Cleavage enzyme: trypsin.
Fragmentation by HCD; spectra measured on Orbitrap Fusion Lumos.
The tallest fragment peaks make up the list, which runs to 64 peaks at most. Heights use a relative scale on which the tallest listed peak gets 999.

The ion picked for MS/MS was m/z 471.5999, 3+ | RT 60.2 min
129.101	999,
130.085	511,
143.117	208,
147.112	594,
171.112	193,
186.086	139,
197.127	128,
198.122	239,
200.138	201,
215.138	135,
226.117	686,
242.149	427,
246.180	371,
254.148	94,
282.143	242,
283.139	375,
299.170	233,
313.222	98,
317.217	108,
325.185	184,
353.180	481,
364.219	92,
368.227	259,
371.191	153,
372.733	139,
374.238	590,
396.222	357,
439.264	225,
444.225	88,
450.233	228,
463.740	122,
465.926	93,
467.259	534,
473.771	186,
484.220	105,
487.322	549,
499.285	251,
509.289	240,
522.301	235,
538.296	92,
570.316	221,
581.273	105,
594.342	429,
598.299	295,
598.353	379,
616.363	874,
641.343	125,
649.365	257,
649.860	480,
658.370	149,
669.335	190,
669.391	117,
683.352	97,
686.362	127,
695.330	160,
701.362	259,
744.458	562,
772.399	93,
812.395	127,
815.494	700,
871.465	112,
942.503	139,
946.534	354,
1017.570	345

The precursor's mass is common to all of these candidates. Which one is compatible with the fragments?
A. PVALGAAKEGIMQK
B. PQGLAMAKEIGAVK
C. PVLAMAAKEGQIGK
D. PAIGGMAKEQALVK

B, i.e. PQGLAMAKEIGAVK. Ion matches (b and y): 4 for A, 22 for B, 4 for C and 8 for D.

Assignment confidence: 0.99
Peak assignments:
y1+: 147.112
y2+: 246.180
y3+: 317.217
y4+: 374.238
y5+: 487.322
y6+: 616.363
y7+: 744.458
y7++: 372.733
y8+: 815.494
y9+: 946.534
y9++: 473.771
y10+: 1017.570
y10++: 509.289
y12++: 594.342
y13++: 658.370
b2+: 226.117
b3+: 283.139
b4+: 396.222
b5+: 467.259
b6+: 598.299
b7+: 669.335
b9++: 463.740
y1-H2O+: 129.101
y1-NH3+: 130.085
y6-H2O+: 598.353
y7-NH3++: 364.219
y13-H2O++: 649.365
y13-NH3++: 649.860
b5-NH3+: 450.233
b6-NH3+: 581.273
a2+: 198.122
a4+: 368.227
a5+: 439.264
a7+: 641.343
p-NH3+++: 465.926
int(GL-CO): 143.117
int(GL): 171.112
int(QG): 186.086
int(AK): 200.138
int(GLA): 242.149
int(QGL): 299.170
int(EIGA): 371.191